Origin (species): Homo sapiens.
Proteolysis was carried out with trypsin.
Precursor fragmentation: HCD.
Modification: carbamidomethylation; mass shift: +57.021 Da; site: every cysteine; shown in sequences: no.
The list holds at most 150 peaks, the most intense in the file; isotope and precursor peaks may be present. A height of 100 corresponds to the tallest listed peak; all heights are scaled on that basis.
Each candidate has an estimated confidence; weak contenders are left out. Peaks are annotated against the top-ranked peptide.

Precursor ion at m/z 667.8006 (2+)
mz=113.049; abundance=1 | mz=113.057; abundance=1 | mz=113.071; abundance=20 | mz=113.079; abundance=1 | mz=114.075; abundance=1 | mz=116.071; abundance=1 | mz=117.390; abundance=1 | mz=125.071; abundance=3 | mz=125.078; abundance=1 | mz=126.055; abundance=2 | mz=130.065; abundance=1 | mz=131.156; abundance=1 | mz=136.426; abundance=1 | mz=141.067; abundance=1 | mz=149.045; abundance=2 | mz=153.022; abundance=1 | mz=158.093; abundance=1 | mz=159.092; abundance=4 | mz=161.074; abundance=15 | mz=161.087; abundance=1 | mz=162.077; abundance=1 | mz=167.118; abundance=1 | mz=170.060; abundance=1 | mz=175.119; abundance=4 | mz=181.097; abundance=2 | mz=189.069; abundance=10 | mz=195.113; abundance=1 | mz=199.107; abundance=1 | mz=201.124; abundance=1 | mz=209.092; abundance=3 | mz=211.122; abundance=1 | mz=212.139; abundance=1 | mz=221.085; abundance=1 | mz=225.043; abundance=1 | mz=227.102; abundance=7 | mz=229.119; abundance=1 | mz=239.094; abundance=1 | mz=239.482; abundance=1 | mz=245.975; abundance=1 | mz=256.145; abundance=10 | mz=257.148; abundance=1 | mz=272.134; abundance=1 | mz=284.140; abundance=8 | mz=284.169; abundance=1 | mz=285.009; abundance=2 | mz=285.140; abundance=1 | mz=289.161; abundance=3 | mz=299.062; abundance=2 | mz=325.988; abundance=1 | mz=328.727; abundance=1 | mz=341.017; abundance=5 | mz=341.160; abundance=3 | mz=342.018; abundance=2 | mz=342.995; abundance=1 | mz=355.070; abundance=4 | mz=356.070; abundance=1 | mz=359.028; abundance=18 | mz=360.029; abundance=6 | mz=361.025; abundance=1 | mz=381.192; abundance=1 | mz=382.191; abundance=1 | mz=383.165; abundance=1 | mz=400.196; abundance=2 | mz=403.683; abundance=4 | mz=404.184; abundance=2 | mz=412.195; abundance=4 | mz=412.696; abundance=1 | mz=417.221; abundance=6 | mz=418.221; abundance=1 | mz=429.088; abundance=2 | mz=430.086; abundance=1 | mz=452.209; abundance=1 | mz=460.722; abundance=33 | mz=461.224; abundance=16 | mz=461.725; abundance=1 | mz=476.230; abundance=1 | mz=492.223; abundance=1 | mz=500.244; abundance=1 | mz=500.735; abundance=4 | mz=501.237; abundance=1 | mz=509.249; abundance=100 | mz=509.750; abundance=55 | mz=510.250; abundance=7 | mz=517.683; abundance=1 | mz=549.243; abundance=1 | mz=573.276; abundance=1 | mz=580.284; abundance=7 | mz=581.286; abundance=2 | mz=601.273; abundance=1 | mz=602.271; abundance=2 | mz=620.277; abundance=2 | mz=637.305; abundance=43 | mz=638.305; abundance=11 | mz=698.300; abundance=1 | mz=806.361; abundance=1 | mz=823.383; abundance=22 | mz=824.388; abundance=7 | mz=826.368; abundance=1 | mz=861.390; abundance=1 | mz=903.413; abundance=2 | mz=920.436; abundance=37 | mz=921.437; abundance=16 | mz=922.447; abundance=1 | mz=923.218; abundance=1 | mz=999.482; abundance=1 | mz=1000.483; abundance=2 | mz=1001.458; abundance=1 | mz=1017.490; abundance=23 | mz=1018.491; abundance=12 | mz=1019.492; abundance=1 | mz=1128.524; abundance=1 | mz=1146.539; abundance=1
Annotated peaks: 158.093 is y1-NH3, 159.092 is imm. W, 161.074 is a2, 162.077 is a2 13C, 167.118 is int PP-CO, 175.119 is y1, 189.069 is b2, 195.113 is int PP, 199.107 is int EP-CO, 209.092 is int EP-H2O, 227.102 is int EP, 256.145 is int PW-CO, 257.148 is int PW-CO 13C, 272.134 is y2-NH3, 284.140 is int PW, 285.140 is int PW 13C, 289.161 is y2, 341.160 is int PWG, 381.192 is int PPW, 400.196 is y3-NH3, 403.683 is y6-NH3++, 404.184 is y6-NH3++ 13C, 412.195 is y6++, 412.696 is y6++ 13C, 417.221 is y3, 418.221 is y3 13C, 452.209 is y7-NH3++, 460.722 is y7++, 461.224 is y7++ 13C, 461.725 is y7++ 13C2, 500.735 is y8-NH3++, 501.237 is y8-NH3++ 13C, 509.249 is y8++, 509.750 is y8++ 13C, 510.250 is y8++ 13C2, 580.284 is y4, 581.286 is y4 13C, 601.273 is int PPWGY, 620.277 is y5-NH3, 637.305 is y5, 638.305 is y5 13C, 698.300 is b6, 806.361 is y6-NH3, 823.383 is y6, 824.388 is y6 13C, 903.413 is y7-NH3, 920.436 is y7, 921.437 is y7 13C, 922.447 is y7 13C2, 1017.490 is y8, 1018.491 is y8 13C, 1019.492 is y8 13C2, 1128.524 is y9-H2O, 1146.539 is y9
Candidates, best first:
1. GMEPPWGYQNR	99%
Chemical formula: C59H83N17O17S | Calculated monoisotopic mass: 1333.5874 Da | Error: -0.5 ppm | Source protein: Serine/threonine-protein kinase PLK4 (PLK4, O00444) | Position in protein: 575-585 | Measured neutral mass: 1333.587 Da | Residues whose order the peaks leave open: G1-M2